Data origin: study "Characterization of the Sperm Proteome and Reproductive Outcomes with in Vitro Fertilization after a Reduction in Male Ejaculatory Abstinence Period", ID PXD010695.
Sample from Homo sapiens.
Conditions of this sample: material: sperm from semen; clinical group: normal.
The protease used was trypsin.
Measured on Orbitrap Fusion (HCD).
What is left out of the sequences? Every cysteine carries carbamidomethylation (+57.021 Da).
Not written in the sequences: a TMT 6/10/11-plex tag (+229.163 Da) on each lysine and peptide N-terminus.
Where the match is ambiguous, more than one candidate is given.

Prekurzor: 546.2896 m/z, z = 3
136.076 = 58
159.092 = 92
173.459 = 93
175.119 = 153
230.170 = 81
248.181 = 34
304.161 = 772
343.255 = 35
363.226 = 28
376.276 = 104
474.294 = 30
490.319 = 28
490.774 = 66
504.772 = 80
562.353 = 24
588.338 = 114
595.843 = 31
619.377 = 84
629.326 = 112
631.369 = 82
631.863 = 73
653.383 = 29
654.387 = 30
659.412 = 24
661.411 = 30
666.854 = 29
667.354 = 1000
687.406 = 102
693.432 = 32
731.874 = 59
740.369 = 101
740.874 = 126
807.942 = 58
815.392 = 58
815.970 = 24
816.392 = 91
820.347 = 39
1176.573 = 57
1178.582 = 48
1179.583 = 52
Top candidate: IMNVIGEPIDER and a sodium ion in place of a proton (+21.982 Da), position not fixed by the fragments
Chance of being right: 0.90
Protein's organism: Homo sapiens
Peaks accounted for: y2 = 304.16; y1 = 175.12; b3 = 588.34; y5 = 629.33; b4 = 687.41; intact tag = 230.17; y7-NH3 = 820.35; b1 = 343.26; b2 = 474.29; a4 = 659.41